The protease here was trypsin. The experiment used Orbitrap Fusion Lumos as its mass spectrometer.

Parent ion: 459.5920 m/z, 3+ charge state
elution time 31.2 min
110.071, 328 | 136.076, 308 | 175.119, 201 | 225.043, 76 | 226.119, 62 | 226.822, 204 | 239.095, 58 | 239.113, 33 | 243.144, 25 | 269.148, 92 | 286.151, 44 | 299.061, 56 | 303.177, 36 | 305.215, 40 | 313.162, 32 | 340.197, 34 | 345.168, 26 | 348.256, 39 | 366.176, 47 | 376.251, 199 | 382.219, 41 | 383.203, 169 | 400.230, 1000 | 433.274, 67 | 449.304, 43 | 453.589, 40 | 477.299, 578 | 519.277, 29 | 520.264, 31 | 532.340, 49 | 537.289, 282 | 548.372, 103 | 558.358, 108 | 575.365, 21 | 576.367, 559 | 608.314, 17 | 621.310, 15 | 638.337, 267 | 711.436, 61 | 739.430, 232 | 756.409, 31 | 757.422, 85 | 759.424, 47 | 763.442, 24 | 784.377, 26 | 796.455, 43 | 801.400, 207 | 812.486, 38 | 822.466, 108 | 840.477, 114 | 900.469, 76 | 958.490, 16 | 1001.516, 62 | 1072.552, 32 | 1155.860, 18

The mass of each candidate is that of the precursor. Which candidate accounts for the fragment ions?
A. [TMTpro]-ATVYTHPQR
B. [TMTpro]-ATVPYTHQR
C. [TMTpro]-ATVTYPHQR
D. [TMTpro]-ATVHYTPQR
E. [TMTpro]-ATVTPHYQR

The answer is A. Matches (b and y ions) = 14 for A, 8 for B, 11 for C, 9 for D and 8 for E.

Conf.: 99%
Annotated peaks: 110.07 [imm H]; 136.08 [imm Y]; 175.12 [y1]; 226.12 [internal-PQ]; 239.11 [internal-TH]; 269.15 [y4++]; 286.15 [y2-NH3]; 303.18 [y2]; 305.22 [intact tag]; 348.26 [a1]; 376.25 [b1]; 382.22 [y3-H2O]; 383.20 [y3-NH3]; 400.23 [y3]; 449.30 [a2]; 453.59 [prec-H2O+++]; 477.30 [b2]; 519.28 [y4-H2O]; 520.26 [y4-NH3]; 537.29 [y4]; 548.37 [a3]; 558.36 [b3-H2O]; 576.37 [b3]; 621.31 [y5-NH3]; 638.34 [y5]; 711.44 [a4]; 739.43 [b4]; 784.38 [y6-NH3]; 801.40 [y6]; 812.49 [a5]; 822.47 [b5-H2O]; 840.48 [b5]; 900.47 [y7]; 1001.52 [y8]